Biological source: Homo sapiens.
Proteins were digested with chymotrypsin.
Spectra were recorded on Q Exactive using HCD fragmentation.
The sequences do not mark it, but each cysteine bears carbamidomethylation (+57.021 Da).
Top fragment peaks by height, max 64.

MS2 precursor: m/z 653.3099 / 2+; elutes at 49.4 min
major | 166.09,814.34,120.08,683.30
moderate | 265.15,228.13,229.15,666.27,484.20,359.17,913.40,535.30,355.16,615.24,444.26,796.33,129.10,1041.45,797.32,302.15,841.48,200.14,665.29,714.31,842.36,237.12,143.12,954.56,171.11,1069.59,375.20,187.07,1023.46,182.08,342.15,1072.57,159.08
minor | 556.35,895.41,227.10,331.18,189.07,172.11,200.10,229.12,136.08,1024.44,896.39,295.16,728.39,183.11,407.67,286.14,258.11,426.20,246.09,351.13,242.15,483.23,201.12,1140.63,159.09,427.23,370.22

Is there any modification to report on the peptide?
No, nothing to report.

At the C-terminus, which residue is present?
F, phenylalanine.

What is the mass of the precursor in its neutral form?
That works out to 1304.605 Da: (m/z − 1.00728) × 2.

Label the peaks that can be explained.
{"y1": 166.09, "y2": 265.15, "b2": 200.10, "b4": 426.20, "b6": 683.30, "b7": 814.34, "b8": 913.40, "y3-H2O": 375.20, "b6-H2O": 665.29, "b6-NH3": 666.27, "b7-H2O": 796.33, "b7-NH3": 797.32, "b9-H2O": 1023.46, "b9-NH3": 1024.44, "a2": 172.11, "internal-VQ-CO": 200.14, "internal-PE": 227.10, "internal-VQ": 228.13, "internal-EQ": 258.11, "internal-PEQ": 355.16, "internal-MVQ": 359.17, "internal-PEQE": 484.20, "internal-PEQEM": 615.24, "internal-PEQEMV": 714.31, "imm F": 120.08}

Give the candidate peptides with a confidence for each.
QAPEQEMVQVF
Reliability: 99%

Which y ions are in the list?
y1 and y2.

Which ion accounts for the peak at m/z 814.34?
m/z 814.34 corresponds to b7, i.e. the first 7 residues (QAPEQEM), charge 1+.

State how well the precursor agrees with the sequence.
m/z (calc) = 653.3108; error = -1.4 ppm.